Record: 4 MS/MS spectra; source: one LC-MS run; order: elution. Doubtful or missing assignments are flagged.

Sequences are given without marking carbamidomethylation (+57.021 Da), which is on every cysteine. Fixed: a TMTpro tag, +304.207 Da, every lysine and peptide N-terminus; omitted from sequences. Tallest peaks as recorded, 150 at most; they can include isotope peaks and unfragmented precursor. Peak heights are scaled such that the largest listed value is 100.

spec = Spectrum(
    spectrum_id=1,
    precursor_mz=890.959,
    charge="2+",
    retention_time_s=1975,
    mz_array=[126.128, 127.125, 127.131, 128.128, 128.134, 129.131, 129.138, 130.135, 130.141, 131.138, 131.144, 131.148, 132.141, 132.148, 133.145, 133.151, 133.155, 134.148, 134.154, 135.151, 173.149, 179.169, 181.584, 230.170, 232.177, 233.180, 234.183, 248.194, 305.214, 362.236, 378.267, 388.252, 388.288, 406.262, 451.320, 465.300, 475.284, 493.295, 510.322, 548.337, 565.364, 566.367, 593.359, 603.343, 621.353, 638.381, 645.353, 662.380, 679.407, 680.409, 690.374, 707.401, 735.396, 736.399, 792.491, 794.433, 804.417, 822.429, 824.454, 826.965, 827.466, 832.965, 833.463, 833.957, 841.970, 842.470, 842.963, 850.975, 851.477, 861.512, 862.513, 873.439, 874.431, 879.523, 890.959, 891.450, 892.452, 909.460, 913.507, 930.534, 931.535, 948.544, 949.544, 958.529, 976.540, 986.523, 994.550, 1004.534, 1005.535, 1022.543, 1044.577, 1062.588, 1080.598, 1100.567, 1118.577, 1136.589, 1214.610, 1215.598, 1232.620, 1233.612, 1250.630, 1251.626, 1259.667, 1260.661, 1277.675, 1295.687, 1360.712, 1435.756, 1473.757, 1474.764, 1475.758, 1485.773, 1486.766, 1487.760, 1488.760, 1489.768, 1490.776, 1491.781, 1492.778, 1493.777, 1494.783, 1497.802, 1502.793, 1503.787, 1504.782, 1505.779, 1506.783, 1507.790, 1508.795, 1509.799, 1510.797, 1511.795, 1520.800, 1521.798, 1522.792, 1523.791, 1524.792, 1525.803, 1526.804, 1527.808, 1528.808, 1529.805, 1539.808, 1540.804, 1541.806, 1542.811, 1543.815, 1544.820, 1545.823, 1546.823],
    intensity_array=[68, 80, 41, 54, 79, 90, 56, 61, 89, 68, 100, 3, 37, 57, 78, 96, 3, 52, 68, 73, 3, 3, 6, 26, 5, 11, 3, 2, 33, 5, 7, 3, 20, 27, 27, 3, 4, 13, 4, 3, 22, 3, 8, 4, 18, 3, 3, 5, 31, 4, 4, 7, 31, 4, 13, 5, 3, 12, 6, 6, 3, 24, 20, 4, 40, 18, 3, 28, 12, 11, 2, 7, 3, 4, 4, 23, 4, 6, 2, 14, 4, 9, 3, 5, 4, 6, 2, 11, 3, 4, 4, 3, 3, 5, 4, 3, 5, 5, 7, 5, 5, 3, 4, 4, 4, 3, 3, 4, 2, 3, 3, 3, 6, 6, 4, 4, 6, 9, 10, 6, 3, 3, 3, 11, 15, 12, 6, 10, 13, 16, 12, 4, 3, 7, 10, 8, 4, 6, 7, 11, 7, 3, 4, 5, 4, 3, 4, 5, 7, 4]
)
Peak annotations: 451.320 y1+, 565.364 y2+, 679.407 y3+, 792.491 y4+, 406.262 b1+, 493.295 b2+, 621.353 b3+, 735.396 b4+, 822.429 b5+, 548.337 y2-NH3+, 662.380 y3-NH3+, 861.512 y5-H3PO4+, 948.544 y6-H3PO4+, 1062.588 y7-H3PO4+, 1277.675 y9-H3PO4+, 475.284 b2-H2O+, 603.343 b3-H2O+, 804.417 b5-H2O+, 1004.534 b7-H3PO4+, 1118.577 b8-H3PO4+, 1232.620 b9-H3PO4+, 378.267 a1+, 465.300 a2+, 593.359 a3+, 707.401 a4+, 794.433 a5+, 841.970 parent-H3PO4++, 890.959 parent++, 305.214 intact tag, 126.128 reporter ion, 127.125 reporter ion, 127.131 reporter ion, 128.128 reporter ion, 128.134 reporter ion, 129.131 reporter ion, 129.138 reporter ion, 130.135 reporter ion, 130.141 reporter ion, 131.138 reporter ion, 131.144 reporter ion, 131.148 reporter ion, 132.141 reporter ion, 132.148 reporter ion, 133.145 reporter ion, 133.151 reporter ion, 133.155 reporter ion, 134.148 reporter ion, 134.154 reporter ion, 135.151 reporter ion, 566.367 y2+ 13C, 680.409 y3+ 13C, 736.399 b4+ 13C, 842.470 parent-H3PO4++ 13C, 862.513 y5-H3PO4+ 13C, 949.544 y6-H3PO4+ 13C, 1005.535 b7-H3PO4+ 13C
Putative peptide: TSQNSS[Phospho]INNK (prob. 0.95); else TSQNS[Phospho]SINNK (prob. 0.05)
The fragments leave the site open.
Modifications: phosphorylation on S6; Molecular formula: C58[13C]14H124N17[15N]4O28P; Observed mass: 1779.903 Da

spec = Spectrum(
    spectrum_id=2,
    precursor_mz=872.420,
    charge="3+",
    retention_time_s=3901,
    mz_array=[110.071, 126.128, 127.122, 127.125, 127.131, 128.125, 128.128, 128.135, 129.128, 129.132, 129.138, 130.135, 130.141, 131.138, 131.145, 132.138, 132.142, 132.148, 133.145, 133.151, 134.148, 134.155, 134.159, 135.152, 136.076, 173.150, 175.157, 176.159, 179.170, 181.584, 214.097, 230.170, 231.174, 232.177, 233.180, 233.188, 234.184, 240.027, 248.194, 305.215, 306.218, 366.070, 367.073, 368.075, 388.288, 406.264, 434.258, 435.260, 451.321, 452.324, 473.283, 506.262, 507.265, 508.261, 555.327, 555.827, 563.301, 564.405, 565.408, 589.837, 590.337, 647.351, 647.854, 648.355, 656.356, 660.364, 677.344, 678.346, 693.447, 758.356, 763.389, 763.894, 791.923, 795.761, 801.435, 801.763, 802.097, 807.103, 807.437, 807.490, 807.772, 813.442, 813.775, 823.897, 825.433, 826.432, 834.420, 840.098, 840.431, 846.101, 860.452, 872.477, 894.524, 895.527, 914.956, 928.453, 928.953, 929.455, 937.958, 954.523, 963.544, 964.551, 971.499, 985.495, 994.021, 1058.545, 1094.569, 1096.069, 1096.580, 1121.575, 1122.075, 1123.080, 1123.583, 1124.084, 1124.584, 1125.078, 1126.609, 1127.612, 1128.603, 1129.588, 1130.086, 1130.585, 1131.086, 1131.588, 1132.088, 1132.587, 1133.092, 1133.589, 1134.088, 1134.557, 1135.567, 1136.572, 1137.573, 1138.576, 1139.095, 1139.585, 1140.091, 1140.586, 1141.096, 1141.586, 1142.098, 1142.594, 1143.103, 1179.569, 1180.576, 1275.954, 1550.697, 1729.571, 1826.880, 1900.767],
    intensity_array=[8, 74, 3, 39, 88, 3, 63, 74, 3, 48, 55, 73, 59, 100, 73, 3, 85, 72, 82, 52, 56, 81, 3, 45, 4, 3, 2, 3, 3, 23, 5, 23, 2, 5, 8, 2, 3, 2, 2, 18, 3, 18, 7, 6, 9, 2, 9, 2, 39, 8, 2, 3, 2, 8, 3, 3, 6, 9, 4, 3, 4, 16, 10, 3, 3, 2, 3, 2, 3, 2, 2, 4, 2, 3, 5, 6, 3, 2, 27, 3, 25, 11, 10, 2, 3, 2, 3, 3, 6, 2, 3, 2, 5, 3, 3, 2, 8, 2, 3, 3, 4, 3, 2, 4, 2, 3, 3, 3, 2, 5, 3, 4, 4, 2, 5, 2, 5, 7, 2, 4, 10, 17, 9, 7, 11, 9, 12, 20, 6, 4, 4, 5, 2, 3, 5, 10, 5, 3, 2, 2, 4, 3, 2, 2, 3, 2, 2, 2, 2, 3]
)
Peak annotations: 451.321 y1+, 564.405 y2+, 693.447 y3+, 807.490 y4+, 894.524 y5+, 434.258 b1+, 563.301 b2+, 677.344 b3+, 555.327 b4++, 963.544 y6-H3PO4+, 1126.609 y7-H3PO4+, 589.837 b5-H3PO4++, 647.351 b6-H3PO4++, 406.264 a1+, 136.076 imm. Y, 305.215 intact tag, 126.128 reporter ion, 127.122 reporter ion, 127.125 reporter ion, 127.131 reporter ion, 128.125 reporter ion, 128.128 reporter ion, 128.135 reporter ion, 129.128 reporter ion, 129.132 reporter ion, 129.138 reporter ion, 130.135 reporter ion, 130.141 reporter ion, 131.138 reporter ion, 131.145 reporter ion, 132.138 reporter ion, 132.142 reporter ion, 132.148 reporter ion, 133.145 reporter ion, 133.151 reporter ion, 134.148 reporter ion, 134.155 reporter ion, 134.159 reporter ion, 135.152 reporter ion, 306.218 intact tag 13C, 435.260 b1+ 13C, 452.324 y1+ 13C, 555.827 b4++ 13C, 565.408 y2+ 13C, 590.337 b5-H3PO4++ 13C, 647.854 b6-H3PO4++ 13C, 648.355 b6-H3PO4++ 13C2, 678.346 b3+ 13C, 895.527 y5+ 13C, 964.551 y6-H3PO4+ 13C, 1127.612 y7-H3PO4+ 13C
Putative peptide: EENKS[Phospho]DYS[Phospho]SNEIK (prob. 0.95)
Modifications: phosphorylation on S5 and phosphorylation on S8; Molecular formula: C87[13C]21H176N20[15N]6O43P2; Observed mass: 2614.238 Da

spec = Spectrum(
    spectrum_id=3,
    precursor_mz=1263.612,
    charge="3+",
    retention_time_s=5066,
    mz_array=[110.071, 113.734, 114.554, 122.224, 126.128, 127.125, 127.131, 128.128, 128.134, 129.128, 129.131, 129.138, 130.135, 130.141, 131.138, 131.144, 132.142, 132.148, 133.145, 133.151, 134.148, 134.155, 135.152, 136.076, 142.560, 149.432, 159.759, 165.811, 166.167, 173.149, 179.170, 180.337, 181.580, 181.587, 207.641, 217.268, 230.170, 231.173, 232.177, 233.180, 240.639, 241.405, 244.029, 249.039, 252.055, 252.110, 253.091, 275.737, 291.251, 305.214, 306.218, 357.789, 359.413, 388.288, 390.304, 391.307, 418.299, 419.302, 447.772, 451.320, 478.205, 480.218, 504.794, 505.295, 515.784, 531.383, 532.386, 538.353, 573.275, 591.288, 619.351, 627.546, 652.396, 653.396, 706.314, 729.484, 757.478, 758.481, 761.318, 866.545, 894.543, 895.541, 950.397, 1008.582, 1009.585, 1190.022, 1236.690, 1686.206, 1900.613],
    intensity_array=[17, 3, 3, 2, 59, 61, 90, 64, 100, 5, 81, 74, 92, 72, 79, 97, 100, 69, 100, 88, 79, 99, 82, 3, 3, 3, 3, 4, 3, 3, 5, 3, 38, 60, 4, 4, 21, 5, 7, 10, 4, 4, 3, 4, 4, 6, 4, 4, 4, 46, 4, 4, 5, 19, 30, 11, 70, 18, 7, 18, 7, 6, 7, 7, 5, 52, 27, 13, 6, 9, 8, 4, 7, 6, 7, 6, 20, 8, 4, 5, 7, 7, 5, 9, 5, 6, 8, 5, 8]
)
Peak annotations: 451.320 y1+, 538.353 y2+, 652.396 y3+, 418.299 b1+, 531.383 b2+, 757.478 b4+, 894.543 b5+, 447.772 b5++, 1008.582 b6+, 504.794 b6++, 1236.690 b8+, 390.304 a1+, 729.484 a4+, 866.545 a5+, 252.110 int HN, 478.205 int PEHN, 480.218 int HNID, 591.288 int PEHNI, 706.314 int PEHNID, 110.071 imm. H, 136.076 imm. Y, 305.214 intact tag, 126.128 reporter ion, 127.125 reporter ion, 127.131 reporter ion, 128.128 reporter ion, 128.134 reporter ion, 129.128 reporter ion, 129.131 reporter ion, 129.138 reporter ion, 130.135 reporter ion, 130.141 reporter ion, 131.138 reporter ion, 131.144 reporter ion, 132.142 reporter ion, 132.148 reporter ion, 133.145 reporter ion, 133.151 reporter ion, 134.148 reporter ion, 134.155 reporter ion, 135.152 reporter ion, 306.218 intact tag 13C, 391.307 a1+ 13C, 419.302 b1+ 13C, 505.295 b6++ 13C, 532.386 b2+ 13C, 653.396 y3+ 13C, 758.481 b4+ 13C, 895.541 b5+ 13C, 1009.585 b6+ 13C
Putative peptide: ILPEHNIDQDT[Phospho]NYEES[Phospho]VKNENSK (prob. 0.45); else ILPEHNIDQDTNY[Phospho]EES[Phospho]VKNENSK (prob. 0.25); else ILPEHNIDQDT[Phospho]NY[Phospho]EESVKNENSK (prob. 0.15)
The fragments leave the site open.
Observed mass: 3787.814 Da

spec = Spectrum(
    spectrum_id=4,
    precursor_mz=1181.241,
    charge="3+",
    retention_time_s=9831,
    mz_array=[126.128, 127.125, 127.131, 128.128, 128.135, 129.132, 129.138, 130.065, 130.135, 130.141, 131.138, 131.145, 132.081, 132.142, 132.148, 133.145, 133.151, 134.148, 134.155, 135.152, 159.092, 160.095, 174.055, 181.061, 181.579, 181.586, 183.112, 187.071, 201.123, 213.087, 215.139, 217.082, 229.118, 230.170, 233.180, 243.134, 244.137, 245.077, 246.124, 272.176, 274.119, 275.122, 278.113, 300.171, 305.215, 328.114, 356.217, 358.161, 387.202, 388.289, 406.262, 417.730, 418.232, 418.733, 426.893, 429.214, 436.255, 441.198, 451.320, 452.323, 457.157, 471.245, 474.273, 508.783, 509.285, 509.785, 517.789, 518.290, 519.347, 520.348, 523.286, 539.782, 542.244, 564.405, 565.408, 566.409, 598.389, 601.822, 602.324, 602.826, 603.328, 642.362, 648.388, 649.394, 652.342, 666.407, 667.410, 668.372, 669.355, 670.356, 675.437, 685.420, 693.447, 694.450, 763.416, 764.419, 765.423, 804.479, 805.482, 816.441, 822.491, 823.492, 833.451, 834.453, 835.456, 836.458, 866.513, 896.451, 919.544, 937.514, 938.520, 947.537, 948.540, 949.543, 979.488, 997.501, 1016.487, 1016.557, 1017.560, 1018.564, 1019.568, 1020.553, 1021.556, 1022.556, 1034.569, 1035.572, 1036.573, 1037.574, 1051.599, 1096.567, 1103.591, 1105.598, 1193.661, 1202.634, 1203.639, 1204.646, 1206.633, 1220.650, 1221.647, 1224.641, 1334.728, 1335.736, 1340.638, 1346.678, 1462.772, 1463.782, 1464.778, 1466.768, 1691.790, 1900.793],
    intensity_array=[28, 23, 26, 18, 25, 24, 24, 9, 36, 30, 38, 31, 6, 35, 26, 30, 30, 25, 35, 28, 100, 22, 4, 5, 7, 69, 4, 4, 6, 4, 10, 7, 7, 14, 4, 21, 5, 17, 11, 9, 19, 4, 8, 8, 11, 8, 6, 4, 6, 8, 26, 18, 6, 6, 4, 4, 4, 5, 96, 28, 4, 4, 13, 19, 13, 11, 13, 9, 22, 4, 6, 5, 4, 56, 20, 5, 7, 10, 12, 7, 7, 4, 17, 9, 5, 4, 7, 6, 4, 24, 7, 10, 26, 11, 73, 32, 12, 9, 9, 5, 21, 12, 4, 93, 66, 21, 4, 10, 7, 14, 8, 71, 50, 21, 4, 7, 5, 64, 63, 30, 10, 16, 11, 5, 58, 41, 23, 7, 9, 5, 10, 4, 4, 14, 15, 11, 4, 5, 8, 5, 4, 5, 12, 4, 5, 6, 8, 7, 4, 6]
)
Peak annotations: 451.320 y1+, 564.405 y2+, 693.447 y3+, 822.491 y4+, 937.514 y5+, 406.262 b1+, 519.347 b2+, 648.388 b3+, 763.416 b4+, 834.453 b5+, 947.537 b6+, 1034.569 b7+, 1220.650 b8+, 1462.772 b10+, 675.437 y3-H2O+, 804.479 y4-H2O+, 1020.553 y6-H3PO4+, 816.441 b5-H2O+, 1016.557 b7-H2O+, 1202.634 b8-H2O+, 919.544 a6+, 183.112 int IS-H2O, 187.071 int DA, 201.123 int IS, 215.139 int IE-CO, 217.082 int ED-CO, 229.118 int LD, 243.134 int IE, 245.077 int ED, 246.124 int SW-CO, 272.176 int WI-CO, 274.119 int SW, 300.171 int WI, 356.217 int IEL, 358.161 int IED, 387.202 int ISW, 429.214 int WIE, 471.245 int ELLD, 159.092 imm. W, 305.215 intact tag, 126.128 reporter ion, 127.125 reporter ion, 127.131 reporter ion, 128.128 reporter ion, 128.135 reporter ion, 129.132 reporter ion, 129.138 reporter ion, 130.135 reporter ion, 130.141 reporter ion, 131.138 reporter ion, 131.145 reporter ion, 132.142 reporter ion, 132.148 reporter ion, 133.145 reporter ion, 133.151 reporter ion, 134.148 reporter ion, 134.155 reporter ion, 135.152 reporter ion, 160.095 imm. W 13C, 244.137 int IE 13C, 275.122 int SW 13C, 452.323 y1+ 13C, 520.348 b2+ 13C, 565.408 y2+ 13C, 566.409 y2+ 13C2, 649.394 b3+ 13C, 694.450 y3+ 13C, 764.419 b4+ 13C, 765.423 b4+ 13C2, 805.482 y4-H2O+ 13C, 823.492 y4+ 13C, 835.456 b5+ 13C, 836.458 b5+ 13C2, 938.520 y5+ 13C, 948.540 b6+ 13C, 949.543 b6+ 13C2, 1017.560 b7-H2O+ 13C, 1018.564 b7-H2O+ 13C2, 1019.568 b7-H2O+ 13C3, 1021.556 y6-H3PO4+ 13C, 1022.556 y6-H3PO4+ 13C2, 1035.572 b7+ 13C, 1036.573 b7+ 13C2, 1037.574 b7+ 13C3, 1203.639 b8-H2O+ 13C, 1204.646 b8-H2O+ 13C2, 1221.647 b8+ 13C, 1463.782 b10+ 13C, 1464.778 b10+ 13C2
Putative peptide: TIEDAISWIELLDETENM[Oxidation]T[Phospho]DEELK (prob. 0.90); else TIEDAISWIELLDET[Phospho]ENM[Oxidation]TDEELK (prob. 0.05)
The fragments leave the site open.
Modifications: oxidation on M18 and phosphorylation on T19; Molecular formula: C138[13C]14H244N29[15N]4O58PS; Observed mass: 3540.701 Da

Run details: The biological material was derived from Plasmodium falciparum 3D7. Recorded for this sample: strain: 3D7; material: schizonts; treatment: compound 2 for 2 h then washout for 15 min; extract: phosphopeptides (SMOAC TiO2 and Fe-NTA), high pH reversed-phase fraction; tmt mix: PKG-GFP control, pkg T695A and pkg T695E lines (rapamycin treated), 3 biological x 2 technical replicates; fraction: 4. The digest was prepared with trypsin. Instrument = Orbitrap Eclipse; fragmentation = HCD.